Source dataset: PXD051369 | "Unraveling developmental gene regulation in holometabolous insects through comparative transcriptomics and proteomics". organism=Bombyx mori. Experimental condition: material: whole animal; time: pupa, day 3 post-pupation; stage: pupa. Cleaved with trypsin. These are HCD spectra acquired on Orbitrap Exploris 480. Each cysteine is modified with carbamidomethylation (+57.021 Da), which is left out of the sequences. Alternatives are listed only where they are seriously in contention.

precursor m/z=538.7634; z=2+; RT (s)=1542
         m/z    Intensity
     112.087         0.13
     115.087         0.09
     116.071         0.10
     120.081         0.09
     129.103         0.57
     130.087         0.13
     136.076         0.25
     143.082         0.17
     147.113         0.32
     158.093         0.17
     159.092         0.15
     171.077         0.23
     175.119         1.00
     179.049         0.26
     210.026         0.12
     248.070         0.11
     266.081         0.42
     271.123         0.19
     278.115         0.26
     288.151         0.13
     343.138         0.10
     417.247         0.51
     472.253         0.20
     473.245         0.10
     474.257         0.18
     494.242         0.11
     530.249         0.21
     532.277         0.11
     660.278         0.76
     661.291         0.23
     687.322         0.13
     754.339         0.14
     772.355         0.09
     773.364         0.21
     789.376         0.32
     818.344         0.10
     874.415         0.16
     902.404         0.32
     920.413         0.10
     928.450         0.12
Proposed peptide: MRQEDLER
Confidence in the match: 99%
Next best: none in contention
Formula: C42H73N15O16S; Calculated mass: 1075.5080 Da; Error: +3.9 ppm; Share of listed intensity explained: 50%; Bond coverage: 6 of 7; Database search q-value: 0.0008; Organism: Bombyx mori; Neutral mass: 1075.512 Da; Order not fixed by the main ion series: Q3-E4
Identified fragments: {"y1": 175.119, "b5": 660.278, "y3": 417.247, "b7": 902.404, "y6": 789.376, "precursor-NH3^2": 530.249, "b6": 773.364, "b2-NH3": 271.123, "y1-NH3": 158.093, "a7": 874.415, "immonium R-NH3": 112.087, "b2": 288.151, "y7-NH3": 928.450, "y4": 532.277, "y7^2": 473.245, "y6-NH3": 772.355}